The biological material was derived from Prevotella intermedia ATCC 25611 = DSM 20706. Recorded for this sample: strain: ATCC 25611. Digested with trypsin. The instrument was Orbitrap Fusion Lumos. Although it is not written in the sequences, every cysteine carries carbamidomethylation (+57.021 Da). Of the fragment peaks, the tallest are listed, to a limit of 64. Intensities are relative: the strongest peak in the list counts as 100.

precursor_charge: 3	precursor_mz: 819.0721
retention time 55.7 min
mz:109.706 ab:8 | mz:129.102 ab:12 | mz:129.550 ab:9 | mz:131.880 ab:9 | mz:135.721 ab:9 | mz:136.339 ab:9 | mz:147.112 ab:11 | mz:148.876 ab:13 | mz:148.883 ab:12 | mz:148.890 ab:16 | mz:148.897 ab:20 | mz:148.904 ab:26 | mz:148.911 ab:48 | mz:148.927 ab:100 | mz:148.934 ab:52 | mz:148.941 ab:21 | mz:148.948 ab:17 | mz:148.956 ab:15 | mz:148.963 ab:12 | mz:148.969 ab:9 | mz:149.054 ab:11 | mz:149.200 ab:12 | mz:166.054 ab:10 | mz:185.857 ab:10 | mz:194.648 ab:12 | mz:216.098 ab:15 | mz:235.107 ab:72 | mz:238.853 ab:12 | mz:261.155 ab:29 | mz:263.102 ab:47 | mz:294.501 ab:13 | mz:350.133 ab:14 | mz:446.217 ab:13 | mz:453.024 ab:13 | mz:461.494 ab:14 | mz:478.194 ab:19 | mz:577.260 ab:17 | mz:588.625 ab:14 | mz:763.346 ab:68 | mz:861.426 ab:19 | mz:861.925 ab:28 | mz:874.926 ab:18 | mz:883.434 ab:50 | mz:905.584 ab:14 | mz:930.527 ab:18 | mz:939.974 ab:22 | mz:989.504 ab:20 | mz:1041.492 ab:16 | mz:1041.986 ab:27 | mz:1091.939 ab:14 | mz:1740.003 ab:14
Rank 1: DFSQVIPSNIGLTDPTTSGLINK plus a calcium ion in place of two protons (+37.947 Da), site not determined (about even)
Neutral mass: 2454.194 Da
What each peak is: a2 = 235.107 | y17^2 = 883.434 | b2 = 263.102 | y2 = 261.155 | y18^2 = 939.974 | y19^2 = 989.504 | b4 = 478.194 | y9 = 930.527 | y17-NH3^2 = 874.926 | b5 = 577.260 | b3 = 350.133 | y1-H2O = 129.102 | y1 = 147.112